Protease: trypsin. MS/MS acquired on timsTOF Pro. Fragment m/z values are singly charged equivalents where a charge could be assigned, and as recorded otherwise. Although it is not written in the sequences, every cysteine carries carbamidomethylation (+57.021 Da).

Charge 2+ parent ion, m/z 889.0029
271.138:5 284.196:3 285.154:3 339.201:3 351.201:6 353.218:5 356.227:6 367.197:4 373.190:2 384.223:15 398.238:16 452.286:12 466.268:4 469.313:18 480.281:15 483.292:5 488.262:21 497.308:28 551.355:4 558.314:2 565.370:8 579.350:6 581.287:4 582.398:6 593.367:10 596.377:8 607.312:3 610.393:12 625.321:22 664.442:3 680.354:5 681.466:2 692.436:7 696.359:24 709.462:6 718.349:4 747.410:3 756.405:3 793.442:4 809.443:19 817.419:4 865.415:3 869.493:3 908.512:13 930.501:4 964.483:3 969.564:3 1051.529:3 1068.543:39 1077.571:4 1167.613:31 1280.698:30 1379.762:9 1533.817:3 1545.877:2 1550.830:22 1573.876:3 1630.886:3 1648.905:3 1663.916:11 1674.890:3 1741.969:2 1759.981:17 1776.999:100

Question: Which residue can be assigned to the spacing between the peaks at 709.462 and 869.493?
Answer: A difference of 160.031 is observed; it matches cysteine (C) with carbamidomethylation, residue mass 160.031.

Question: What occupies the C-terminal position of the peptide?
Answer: Lysine (K)

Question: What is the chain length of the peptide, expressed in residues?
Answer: The peptide is 16 residues long.

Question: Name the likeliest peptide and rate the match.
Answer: LLGNVLVCVLAHHFGK (0.99)

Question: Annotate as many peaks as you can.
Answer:
| m/z | ion |
|---|---|
| 271.14 | int(GNV) |
| 284.20 | b3 |
| 285.15 | int(LGN) |
| 351.20 | y3 |
| 373.19 | int(LVC) |
| 384.22 | int(LGNV) |
| 398.24 | b4 |
| 469.31 | a5 |
| 480.28 | b5-NH3 |
| 488.26 | y4 |
| 497.31 | b5 |
| 582.40 | a6 |
| 593.37 | b6-NH3 |
| 610.39 | b6 |
| 625.32 | y5 |
| 681.47 | a7 |
| 692.44 | b7-NH3 |
| 696.36 | y6 |
| 709.46 | b7 |
| 747.41 | y13++ |
| 809.44 | y7 |
| 869.49 | b8 |
| 908.51 | y8 |
| 1068.54 | y9 |
| 1167.61 | y10 |
| 1280.70 | y11 |
| 1379.76 | y12 |
| 1533.82 | y14-NH3 |
| 1545.88 | a14 |
| 1550.83 | y14 |
| 1573.88 | b14 |
| 1630.89 | b15 |
| 1663.92 | y15 |
| 1777.00 | parent |

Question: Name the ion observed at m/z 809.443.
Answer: The ion observed at m/z 809.443 is y7. It represents the last 7 residues (LAHHFGK), charge 1+.

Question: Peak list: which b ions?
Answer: b3, b4, b5, b6, b7, b8, b14 and b15.

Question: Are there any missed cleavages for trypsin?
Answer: None present.

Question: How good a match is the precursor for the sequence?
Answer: Theoretical m/z 889.0007; mass error +2.5 ppm.